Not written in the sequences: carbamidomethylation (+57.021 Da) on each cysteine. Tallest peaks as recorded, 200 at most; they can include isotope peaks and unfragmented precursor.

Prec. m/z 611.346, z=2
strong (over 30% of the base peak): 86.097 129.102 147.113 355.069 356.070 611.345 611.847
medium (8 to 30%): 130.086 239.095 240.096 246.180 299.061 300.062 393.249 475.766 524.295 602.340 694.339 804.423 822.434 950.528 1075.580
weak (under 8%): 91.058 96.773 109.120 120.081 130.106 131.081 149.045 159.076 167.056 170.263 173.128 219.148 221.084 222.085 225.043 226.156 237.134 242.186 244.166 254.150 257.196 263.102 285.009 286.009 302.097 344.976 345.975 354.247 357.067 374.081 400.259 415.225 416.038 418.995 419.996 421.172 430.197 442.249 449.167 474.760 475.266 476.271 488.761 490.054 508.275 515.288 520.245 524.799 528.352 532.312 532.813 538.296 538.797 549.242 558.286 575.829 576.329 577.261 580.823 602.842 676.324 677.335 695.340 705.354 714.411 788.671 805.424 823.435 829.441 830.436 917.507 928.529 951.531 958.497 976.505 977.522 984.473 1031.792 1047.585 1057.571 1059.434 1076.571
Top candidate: ASIKKGEDFVK [99%]
Modifications: none | Monoisotopic mass: 1220.6765 Da | Bonds covered: 9 of 10 | Measured neutral mass: 1220.677 Da
Fragment matches: y1 (147.11); y2 (246.18); y3 (393.25); y4 (508.28); y6 (694.34); y7 (822.43); y8 (950.53); y8(2+) (475.77); y9(2+) (532.31); y10(2+) (575.83); b2 (159.08); b4 (400.26); b5 (528.35); b7 (714.41); b8 (829.44); b8(2+) (415.23); b9 (976.51); b9(2+) (488.76); b10 (1075.58); b10(2+) (538.30); y1-H2O (129.10); y1-NH3 (130.09); y6-H2O (676.32); y7-H2O (804.42); b3-H2O (254.15); b9-H2O (958.50); b10-H2O (1057.57); a2 (131.08); a3 (244.17); a10 (1047.59); precursor-H2O(2+) (602.34); precursor(2+) (611.35); IK internal (242.19); KK internal (257.20); DF internal (263.10); GED internal (302.10); GEDF internal (449.17); imm. L/I (86.10); imm. F (120.08); y1-H2O isotope (130.11); y8(2+) isotope (476.27); y9(2+) isotope (532.81); b10(2+) isotope (538.80); y10(2+) isotope (576.33); precursor-H2O(2+) isotope (602.84); precursor(2+) isotope (611.85); y6 isotope (695.34); y7-H2O isotope (805.42); y7 isotope (823.44); y8 isotope (951.53)

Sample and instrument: The study covers Homo sapiens and Mus musculus. Enzymatic digestion was performed using trypsin. Data acquired on Q Exactive.